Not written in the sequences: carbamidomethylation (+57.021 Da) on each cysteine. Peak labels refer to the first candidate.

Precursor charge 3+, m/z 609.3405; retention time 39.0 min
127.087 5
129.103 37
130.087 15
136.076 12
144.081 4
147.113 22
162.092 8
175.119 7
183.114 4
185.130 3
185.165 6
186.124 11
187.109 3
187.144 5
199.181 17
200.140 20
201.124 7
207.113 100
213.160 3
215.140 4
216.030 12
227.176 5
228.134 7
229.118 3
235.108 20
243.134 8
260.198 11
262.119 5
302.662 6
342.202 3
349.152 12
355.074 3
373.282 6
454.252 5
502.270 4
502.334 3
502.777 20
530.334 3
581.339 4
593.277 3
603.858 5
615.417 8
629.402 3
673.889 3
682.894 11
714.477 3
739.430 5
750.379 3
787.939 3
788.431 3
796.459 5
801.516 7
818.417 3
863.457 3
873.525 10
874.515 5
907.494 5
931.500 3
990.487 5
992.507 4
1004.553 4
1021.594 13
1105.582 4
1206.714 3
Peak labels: 207.113 (a2); 129.103 (y1-H2O); 147.113 (y1); 235.108 (b2); 200.140 (int(NL-CO)); 199.181 (int(LI-CO)); 130.087 (y1-NH3); 1021.594 (y9); 136.076 (immonium Y); 349.152 (b3); 260.198 (y2); 186.124 (int(GK)); 682.894 (y13 2+); 243.134 (int(IE)); 801.516 (y7); 228.134 (int(NL)); 185.165 (int(VI-CO)); 373.282 (y3); 796.459 (y15 2+); 187.144 (y3 2+); 262.119 (int(FN)); 227.176 (int(LI)); 739.430 (y14 2+); 603.858 (y11 2+); 215.140 (int(IE-CO)); 787.939 (y15-NH3 2+); 342.202 (int(VIE)); 213.160 (int(VI)); 187.109 (int(SV)); 1206.714 (y11); 673.889 (y13-H2O 2+); 714.477 (y6)
ID: SFNLGTGKGYSVIELIK, probability 0.99
Modifications: none
Intensity explained: 70%
Bond coverage: 10 of 16
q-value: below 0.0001
Organism: Echinococcus multilocularis
Residues the ladder does not order: S1-F2, G5-T6, G7-K8, G9-Y10, V12-E14

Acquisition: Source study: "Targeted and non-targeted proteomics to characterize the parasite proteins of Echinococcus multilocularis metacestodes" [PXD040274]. Source organism: Echinococcus multilocularis. Sample details: material: metacestode vesicle tissue; method: nanoLC C18, Q Exactive, data-dependent label-free. Digestion protease: trypsin. Fragmentation was done with HCD.